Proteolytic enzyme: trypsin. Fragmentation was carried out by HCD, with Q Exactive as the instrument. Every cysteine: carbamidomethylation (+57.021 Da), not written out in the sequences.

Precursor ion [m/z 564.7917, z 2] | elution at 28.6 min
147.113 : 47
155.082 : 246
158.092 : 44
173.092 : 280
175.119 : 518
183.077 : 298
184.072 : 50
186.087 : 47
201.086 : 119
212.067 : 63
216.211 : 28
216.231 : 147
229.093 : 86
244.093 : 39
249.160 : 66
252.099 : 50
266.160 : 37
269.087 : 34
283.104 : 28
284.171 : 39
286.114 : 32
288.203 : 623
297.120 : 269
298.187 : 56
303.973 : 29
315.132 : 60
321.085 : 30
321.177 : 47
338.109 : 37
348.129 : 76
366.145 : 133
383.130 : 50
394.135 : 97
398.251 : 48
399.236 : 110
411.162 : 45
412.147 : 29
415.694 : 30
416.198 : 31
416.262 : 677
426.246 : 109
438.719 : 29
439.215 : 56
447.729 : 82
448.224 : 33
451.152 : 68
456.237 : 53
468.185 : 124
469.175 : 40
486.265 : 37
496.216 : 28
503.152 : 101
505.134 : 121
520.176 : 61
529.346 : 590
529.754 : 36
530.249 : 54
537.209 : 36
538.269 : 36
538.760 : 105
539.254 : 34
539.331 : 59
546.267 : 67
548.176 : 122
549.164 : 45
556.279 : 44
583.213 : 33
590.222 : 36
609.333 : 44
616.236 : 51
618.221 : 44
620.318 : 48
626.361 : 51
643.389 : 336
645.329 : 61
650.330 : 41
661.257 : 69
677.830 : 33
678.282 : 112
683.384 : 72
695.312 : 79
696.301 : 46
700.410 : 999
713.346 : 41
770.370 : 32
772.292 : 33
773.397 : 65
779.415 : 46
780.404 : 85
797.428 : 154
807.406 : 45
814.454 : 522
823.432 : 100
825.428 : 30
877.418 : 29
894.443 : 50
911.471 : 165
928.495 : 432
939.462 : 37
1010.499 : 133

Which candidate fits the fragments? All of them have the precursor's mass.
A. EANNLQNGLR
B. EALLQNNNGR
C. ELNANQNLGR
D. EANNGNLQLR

(D)

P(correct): 99%
Ions assigned: 158.092 [y1-NH3], 173.092 [a2], 175.119 [y1], 183.077 [b2-H2O], 186.087 [int. AN], 201.086 [b2], 229.093 [int. NN], 286.114 [int. NNG], 288.203 [y2], 297.120 [b3-H2O], 315.132 [b3], 398.251 [y3-H2O], 399.236 [y3-NH3], 411.162 [b4-H2O], 412.147 [b4-NH3], 416.262 [y3], 456.237 [y8-NH3++], 468.185 [b5-H2O], 529.346 [y4], 556.279 [precursor-NH3++], 583.213 [b6-NH3], 626.361 [y5-NH3], 643.389 [y5], 683.384 [y6-NH3], 695.312 [b7-H2O], 696.301 [b7-NH3], 700.410 [y6], 797.428 [y7-NH3], 814.454 [y7], 911.471 [y8-NH3], 928.495 [y8]